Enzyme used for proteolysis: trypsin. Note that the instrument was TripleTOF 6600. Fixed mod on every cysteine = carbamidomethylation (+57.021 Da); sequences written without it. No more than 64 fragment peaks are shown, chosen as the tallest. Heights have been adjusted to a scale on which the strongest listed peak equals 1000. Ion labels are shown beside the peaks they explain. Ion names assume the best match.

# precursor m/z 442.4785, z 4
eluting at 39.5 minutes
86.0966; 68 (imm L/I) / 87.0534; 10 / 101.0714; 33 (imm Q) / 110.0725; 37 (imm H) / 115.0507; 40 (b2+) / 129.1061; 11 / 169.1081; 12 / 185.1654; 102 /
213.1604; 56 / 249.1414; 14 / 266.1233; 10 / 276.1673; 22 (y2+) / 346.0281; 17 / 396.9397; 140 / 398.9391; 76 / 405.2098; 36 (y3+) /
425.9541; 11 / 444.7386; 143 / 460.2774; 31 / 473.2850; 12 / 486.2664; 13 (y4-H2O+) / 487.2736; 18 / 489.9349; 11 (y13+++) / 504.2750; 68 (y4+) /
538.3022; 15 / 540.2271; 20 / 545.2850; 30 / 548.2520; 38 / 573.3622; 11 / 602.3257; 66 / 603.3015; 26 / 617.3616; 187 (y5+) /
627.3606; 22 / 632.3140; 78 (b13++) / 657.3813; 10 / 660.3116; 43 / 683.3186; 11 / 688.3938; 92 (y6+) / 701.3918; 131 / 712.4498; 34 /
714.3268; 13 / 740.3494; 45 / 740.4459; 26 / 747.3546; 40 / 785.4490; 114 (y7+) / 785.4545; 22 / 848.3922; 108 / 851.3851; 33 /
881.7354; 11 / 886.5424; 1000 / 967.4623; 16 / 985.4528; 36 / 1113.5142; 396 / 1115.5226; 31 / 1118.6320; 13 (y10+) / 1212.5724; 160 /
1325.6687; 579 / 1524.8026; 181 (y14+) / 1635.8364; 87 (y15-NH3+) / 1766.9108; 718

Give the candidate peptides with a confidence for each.
GGQGPDHPVHPAIVETR [very strong]
Looks chimeric with: LVGAHTDSPCLR (3+), giving b2+ (213.1604) | y4+ (545.2850) | y7+ (848.3922) | y8+ (985.4528) | y10+ (1113.5142) | y11+ (1212.5724)